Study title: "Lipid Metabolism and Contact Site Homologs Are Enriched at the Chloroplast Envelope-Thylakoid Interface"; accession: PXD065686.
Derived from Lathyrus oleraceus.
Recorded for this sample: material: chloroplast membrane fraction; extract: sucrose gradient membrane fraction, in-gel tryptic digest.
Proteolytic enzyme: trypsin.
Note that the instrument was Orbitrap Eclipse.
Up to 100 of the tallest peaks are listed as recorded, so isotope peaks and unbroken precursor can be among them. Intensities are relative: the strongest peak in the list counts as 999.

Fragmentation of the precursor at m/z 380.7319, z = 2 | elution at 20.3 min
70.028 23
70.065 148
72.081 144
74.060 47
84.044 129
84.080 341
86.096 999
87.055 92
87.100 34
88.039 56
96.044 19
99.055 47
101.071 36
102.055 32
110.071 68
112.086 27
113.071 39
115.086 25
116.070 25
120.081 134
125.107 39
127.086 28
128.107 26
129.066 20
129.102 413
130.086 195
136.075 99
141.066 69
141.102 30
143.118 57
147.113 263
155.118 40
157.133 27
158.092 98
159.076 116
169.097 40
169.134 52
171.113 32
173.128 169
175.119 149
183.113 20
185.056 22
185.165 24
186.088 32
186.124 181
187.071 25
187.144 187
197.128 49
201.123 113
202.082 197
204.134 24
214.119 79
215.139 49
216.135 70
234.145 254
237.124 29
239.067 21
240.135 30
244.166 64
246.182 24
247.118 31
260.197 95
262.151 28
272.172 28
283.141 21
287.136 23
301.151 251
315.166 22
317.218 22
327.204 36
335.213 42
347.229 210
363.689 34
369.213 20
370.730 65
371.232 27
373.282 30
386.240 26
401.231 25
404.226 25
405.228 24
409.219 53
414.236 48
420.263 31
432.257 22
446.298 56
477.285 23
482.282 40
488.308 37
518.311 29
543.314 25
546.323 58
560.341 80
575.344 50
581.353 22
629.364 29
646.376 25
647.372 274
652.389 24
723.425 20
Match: LSNVLSK
Estimated confidence: fairly high, 90%
Modified residues: none
Chemical formula: C33H61N9O11
Calculated monoisotopic mass: 759.4491 Da
Bonds covered: 6 of 6
Observed mass: 759.449 Da
Stretches of unproven order: none
Annotated peaks: V immonium at 72.08, K-NH3 immonium at 84.08, L/I immonium at 86.10, N immonium at 87.06, L/I immonium isotope at 87.10, y1-H2O at 129.10, y1-NH3 at 130.09, y1 at 147.11, a2 at 173.13, b2-H2O at 183.11, b2 at 201.12, y4-NH3 2+ at 215.14, y2-H2O at 216.14, y2 at 234.15, int(SNV-H2O) at 283.14, int(SNV) at 301.15, b3 at 315.17, int(NVL) at 327.20, y3 at 347.23, a4 at 386.24, b4 at 414.24, y4 at 446.30, y5-NH3 at 543.31, y5 at 560.34, y6-H2O at 629.36, y6 at 647.37